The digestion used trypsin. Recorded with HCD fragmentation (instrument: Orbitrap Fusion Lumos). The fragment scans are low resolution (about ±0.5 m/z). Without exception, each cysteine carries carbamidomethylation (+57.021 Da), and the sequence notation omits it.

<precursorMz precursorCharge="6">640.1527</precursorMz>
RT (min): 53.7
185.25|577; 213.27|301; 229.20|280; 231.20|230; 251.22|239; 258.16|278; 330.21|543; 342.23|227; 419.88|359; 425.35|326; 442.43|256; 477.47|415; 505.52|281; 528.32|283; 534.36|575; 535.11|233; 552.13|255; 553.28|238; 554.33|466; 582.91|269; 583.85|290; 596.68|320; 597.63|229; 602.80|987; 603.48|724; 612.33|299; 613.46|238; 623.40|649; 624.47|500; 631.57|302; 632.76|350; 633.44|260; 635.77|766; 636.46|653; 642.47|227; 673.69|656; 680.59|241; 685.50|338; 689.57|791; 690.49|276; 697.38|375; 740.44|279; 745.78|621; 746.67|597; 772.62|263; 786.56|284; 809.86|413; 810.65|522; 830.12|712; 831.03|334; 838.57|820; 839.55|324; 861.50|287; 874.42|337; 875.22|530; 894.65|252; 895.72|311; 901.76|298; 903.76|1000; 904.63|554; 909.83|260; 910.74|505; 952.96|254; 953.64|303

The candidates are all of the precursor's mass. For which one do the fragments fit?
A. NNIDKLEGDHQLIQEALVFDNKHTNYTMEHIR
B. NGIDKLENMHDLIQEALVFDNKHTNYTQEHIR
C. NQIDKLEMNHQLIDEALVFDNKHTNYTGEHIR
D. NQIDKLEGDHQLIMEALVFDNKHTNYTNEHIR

Candidate A, NNIDKLEGDHQLIQEALVFDNKHTNYTMEHIR. b and y ions with a match: 27 for A, 11 for B, 8 for C and 9 for D.

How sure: 0.99
Annotated peaks:
| m/z | ion |
|---|---|
| 425.35 | y3 |
| 554.33 | y4 |
| 685.50 | y5 |
| 786.56 | y6 |
| 582.91 | y9^2 |
| 772.62 | y12^2 |
| 952.96 | y15^2 |
| 342.23 | b3 |
| 632.76 | b11^2 |
| 689.57 | b12^2 |
| 874.42 | b15^2 |
| 909.83 | b16^2 |
| 229.20 | b2 or b4^2 |